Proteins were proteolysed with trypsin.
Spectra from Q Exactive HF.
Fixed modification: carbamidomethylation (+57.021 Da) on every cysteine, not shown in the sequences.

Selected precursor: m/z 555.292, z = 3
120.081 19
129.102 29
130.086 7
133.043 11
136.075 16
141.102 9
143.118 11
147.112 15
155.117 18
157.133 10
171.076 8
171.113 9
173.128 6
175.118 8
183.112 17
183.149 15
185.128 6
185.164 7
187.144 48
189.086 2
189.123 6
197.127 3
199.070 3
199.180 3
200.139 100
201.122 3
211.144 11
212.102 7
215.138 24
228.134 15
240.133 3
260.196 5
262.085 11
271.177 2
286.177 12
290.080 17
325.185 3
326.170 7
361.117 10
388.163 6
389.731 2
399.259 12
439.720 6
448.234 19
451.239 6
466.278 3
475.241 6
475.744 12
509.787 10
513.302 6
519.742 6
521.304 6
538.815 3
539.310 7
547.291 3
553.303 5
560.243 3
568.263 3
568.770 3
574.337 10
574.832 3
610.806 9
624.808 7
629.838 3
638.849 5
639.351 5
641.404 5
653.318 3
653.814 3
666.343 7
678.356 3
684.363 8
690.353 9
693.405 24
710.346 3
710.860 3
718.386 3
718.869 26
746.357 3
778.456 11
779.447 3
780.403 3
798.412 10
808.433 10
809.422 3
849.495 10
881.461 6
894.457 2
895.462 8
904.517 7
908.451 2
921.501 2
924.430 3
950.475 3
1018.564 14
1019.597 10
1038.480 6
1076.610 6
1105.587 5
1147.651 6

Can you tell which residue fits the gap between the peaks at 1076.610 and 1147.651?
The peaks are 71.041 apart, matching alanine (A) with residue mass 71.037.

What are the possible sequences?
NICEAGGIAHKNPLGI
Confidence: high, 99%

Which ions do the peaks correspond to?
189.123 y2
399.259 y4
513.302 y5
641.404 y6
778.456 y7
389.731 y7^2
849.495 y8
1019.597 y10
1076.610 y11
538.815 y11^2
1147.651 y12
574.337 y12^2
638.849 y13^2
718.869 y14^2
228.134 b2
388.163 b3
171.113 y2-18
710.346 y14-17^2
200.139 a2
325.185 int NPL
361.117 int CEA
451.239 int AHKN
133.043 immonium C(cam)
639.351 y13^2+i
Probable co-eluting peptide: TLAVATSPIDPAQHLK, 3+, precursor 554.65. Ions: y1 147.112, b2 215.138, y2 260.196, b3 286.177, y6 693.405, y7 808.433, y9 1018.564